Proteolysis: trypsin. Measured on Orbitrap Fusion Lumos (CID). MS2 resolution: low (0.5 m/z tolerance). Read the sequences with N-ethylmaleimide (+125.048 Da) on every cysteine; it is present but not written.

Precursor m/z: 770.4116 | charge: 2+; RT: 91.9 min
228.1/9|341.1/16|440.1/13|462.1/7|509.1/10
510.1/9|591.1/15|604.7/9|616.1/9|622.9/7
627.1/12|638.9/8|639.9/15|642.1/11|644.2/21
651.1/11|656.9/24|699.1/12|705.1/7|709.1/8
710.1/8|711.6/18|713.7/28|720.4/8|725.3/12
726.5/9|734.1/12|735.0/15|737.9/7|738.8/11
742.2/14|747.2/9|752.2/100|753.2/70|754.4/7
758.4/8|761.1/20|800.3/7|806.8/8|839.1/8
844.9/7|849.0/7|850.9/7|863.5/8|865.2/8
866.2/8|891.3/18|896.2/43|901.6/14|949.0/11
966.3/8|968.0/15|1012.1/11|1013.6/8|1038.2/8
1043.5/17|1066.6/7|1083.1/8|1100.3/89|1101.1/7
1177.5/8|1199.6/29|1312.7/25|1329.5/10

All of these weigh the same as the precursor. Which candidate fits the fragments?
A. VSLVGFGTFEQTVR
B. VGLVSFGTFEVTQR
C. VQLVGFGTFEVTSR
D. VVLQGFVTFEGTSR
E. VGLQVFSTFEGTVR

VQLVGFGTFEVTSR, option C. Count the b and y ions that match: 2 for A, 2 for B, 17 for C, 8 for D and 4 for E.

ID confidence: near certain, 99%
Ions assigned:
| m/z | ion |
|---|---|
| 1100.3 | y10 |
| 896.2 | y8 |
| 1199.6 | y11 |
| 1312.7 | y12 |
| 656.9 | y12(2+) |
| 644.2 | b6 |
| 761.1 | prec-18(2+) |
| 1043.5 | y9 |
| 341.1 | b3 |
| 591.1 | y5 |
| 440.1 | b4 |
| 627.1 | b6-17 |
| 616.1 | a6 |
| 228.1 | b2 |
| 1177.5 | b11 |
| 462.1 | y4 |